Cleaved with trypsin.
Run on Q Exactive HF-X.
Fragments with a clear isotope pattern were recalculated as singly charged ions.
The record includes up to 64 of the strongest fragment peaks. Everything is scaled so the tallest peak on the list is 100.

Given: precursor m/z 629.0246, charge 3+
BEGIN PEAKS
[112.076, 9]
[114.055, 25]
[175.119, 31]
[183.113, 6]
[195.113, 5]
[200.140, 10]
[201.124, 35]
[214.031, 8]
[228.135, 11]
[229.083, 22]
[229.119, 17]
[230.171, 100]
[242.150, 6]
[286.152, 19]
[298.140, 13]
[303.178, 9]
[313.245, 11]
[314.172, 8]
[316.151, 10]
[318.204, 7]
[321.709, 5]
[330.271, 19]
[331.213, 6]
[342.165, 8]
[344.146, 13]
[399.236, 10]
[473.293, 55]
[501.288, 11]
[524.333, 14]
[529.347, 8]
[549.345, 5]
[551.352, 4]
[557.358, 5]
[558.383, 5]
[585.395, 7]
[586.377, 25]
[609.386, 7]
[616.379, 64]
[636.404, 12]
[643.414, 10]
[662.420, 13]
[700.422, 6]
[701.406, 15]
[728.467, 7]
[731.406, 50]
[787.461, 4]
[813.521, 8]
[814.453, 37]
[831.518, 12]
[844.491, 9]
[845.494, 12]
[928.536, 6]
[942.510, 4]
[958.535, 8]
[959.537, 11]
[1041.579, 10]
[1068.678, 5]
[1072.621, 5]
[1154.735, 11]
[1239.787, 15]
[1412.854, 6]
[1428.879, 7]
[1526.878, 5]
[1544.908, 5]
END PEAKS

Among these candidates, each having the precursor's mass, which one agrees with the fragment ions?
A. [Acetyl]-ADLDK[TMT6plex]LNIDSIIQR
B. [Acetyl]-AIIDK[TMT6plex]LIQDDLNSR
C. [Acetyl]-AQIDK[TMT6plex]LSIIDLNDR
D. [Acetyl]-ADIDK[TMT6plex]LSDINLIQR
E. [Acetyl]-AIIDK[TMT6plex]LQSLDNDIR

Answer: A, [Acetyl]-ADLDK[TMT6plex]LNIDSIIQR.

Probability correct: 0.99
Fragment assignments: {"b1": 114.055, "y1": 175.119, "b2": 229.083, "intact tag": 230.171, "y2-17": 286.152, "internal IDS-18": 298.140, "y2": 303.178, "a3": 314.172, "internal IDS": 316.151, "b3": 342.165, "internal DLD": 344.146, "y3-17": 399.236, "y4": 529.347, "internal K[TMT6plex]LN": 585.395, "internal LDK[TMT6plex]": 586.377, "y5": 616.379, "internal DK[TMT6plex]LN": 700.422, "internal DLDK[TMT6plex]": 701.406, "y6": 731.406, "b5": 814.453, "y7": 844.491, "y8": 958.535, "b7": 1041.579, "y10": 1428.879, "y11-17": 1526.878}